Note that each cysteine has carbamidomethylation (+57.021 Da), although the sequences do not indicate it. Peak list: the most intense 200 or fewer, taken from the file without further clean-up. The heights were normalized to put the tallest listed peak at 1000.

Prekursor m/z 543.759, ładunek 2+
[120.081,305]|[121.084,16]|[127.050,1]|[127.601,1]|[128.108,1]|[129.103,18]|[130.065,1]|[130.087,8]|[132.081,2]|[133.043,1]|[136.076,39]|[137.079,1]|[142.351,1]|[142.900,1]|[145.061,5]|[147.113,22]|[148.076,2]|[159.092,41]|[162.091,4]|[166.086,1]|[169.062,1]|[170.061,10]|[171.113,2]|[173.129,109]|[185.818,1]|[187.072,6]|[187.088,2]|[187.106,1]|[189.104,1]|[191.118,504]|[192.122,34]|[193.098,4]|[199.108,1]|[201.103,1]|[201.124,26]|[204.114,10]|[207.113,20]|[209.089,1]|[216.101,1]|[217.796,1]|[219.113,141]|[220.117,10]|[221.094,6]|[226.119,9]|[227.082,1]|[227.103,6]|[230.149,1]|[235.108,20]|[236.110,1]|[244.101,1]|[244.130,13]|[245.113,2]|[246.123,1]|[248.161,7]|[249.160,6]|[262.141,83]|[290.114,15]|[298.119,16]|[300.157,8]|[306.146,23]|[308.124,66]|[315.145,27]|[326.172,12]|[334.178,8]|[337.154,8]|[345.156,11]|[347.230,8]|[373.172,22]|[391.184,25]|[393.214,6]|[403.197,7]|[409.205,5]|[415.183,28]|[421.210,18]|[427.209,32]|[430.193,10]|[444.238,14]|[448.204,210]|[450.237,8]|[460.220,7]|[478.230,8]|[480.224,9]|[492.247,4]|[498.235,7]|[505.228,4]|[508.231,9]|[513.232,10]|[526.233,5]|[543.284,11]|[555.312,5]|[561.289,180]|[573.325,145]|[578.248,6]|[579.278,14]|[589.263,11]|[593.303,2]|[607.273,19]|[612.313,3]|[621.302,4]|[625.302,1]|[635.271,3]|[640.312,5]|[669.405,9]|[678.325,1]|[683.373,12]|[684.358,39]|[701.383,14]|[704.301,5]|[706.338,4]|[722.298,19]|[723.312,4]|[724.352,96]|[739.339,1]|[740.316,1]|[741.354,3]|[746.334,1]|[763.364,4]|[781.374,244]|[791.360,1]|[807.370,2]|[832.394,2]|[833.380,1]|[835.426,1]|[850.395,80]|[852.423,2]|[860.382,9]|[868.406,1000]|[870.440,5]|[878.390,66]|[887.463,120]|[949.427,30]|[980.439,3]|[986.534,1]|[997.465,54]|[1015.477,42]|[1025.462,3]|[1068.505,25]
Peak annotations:
y1	147.113
y2	262.141
y3	391.184
y4	448.204
y5	561.289
y6	724.352
y7	781.374
y8	868.406
y9	1015.477
b2	219.113
b3	306.146
b5	526.233
y1-H2O	129.103
y1-NH3	130.087
y2-H2O	244.130
y2-NH3	245.113
y3-H2O	373.172
y4-H2O	430.193
y6-H2O	706.338
y7-H2O	763.364
y8-H2O	850.395
y9-H2O	997.465
b2-H2O	201.103
b4-H2O	345.156
b6-H2O	621.302
b7-H2O	678.325
b8-H2O	807.370
a2	191.118
a5	498.235
int(SG-H2O)	127.050
int(SG)	145.061
int(GE-H2O)	169.062
int(LG)	171.113
int(GE)	187.072
int(GY-CO)	193.098
int(FS-CO)	207.113
int(GY)	221.094
int(FS)	235.108
int(SGY-H2O)	290.114
int(LGE)	300.157
int(SGY)	308.124
int(GYL)	334.178
int(LGED)	415.183
int(SGYL)	421.210
imm F	120.081
imm Y	136.076
imm F iso1	121.084
imm Y iso1	137.079
a2 iso1	192.122
b2 iso1	220.117
int(FS) iso1	236.110
Rank 1: AFSGYLGEDK
Chance of being right: 99%
Modified residues: none; Chemical formula: C49H71N11O17; Backbone bonds with an ion: 9 of 9; Organism: Trichoplusia ni; Precursor neutral mass: 1085.503 Da; Order not shown by the fragments: none

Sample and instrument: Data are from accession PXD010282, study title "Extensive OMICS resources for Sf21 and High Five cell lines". The study covers Spodoptera frugiperda and Trichoplusia ni. The sample: strain: High Five; material: cells; extract: tryptic peptides, high pH reversed-phase prefractionated; method: MaxQuant Andromeda peak list, HCD FTMS. Cleavage enzyme: trypsin. Fragments with a clear isotope pattern were recalculated as singly charged ions.